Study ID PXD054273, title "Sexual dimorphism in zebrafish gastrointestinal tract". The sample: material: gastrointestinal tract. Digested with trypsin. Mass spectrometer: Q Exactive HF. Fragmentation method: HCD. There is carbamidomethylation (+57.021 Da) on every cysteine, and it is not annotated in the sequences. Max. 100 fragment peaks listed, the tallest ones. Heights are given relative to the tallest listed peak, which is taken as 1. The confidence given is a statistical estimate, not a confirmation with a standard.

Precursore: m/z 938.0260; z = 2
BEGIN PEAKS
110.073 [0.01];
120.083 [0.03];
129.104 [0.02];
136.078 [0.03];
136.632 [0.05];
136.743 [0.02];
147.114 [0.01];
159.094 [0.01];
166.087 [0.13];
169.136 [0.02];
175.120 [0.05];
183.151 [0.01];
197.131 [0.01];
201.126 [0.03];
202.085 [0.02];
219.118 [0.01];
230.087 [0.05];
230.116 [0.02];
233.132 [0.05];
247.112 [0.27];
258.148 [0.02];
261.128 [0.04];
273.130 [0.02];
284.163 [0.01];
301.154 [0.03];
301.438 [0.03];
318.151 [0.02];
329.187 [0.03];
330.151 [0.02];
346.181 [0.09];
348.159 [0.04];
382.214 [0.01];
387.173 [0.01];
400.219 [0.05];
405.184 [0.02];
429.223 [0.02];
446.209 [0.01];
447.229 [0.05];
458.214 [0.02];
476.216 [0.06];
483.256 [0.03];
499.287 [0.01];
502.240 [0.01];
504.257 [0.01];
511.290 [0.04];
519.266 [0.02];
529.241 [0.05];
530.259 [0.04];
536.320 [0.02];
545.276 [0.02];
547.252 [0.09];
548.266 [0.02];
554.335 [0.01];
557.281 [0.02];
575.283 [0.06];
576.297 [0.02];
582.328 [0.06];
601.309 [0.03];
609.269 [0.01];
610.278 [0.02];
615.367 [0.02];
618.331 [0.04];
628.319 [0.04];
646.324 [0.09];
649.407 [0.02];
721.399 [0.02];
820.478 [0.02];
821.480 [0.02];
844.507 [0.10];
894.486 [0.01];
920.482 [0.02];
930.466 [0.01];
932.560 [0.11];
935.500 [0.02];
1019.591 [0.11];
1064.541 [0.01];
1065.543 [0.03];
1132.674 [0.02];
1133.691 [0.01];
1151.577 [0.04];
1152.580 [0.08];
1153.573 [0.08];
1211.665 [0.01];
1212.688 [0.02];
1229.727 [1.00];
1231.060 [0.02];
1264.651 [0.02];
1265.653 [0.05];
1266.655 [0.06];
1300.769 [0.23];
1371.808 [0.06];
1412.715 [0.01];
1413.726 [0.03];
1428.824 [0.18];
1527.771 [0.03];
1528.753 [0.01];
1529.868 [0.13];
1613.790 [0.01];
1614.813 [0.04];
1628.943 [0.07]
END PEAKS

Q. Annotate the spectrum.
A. y11 1229.727; b2 247.112; y12 1300.769; y14 1428.824; y15 1529.868; y9 1019.591; y8 932.560; b7 646.324; b3 346.181; y16 1628.943; b7-CH4SO 582.328; b6 575.283; y13 1371.808; y1 175.120; b4 447.229; b6-CH4SO 511.290; a7 618.331; int(M(ox)VT) 348.159; b7-H2O 628.319; int(TGAA) 301.154; immonium F 120.083; y5 649.407; y10 1132.674; int(TGA) 230.116; b6-H2O 557.281; y11^2 615.367; int(M(ox)VT-H2O) 330.151; int(M(ox)VTG) 405.184; y4 536.320; int(PSV) 284.163; a2 219.118

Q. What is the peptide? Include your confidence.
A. VM(ox)VTGAAPISPSVLTFLR
Reliability: confident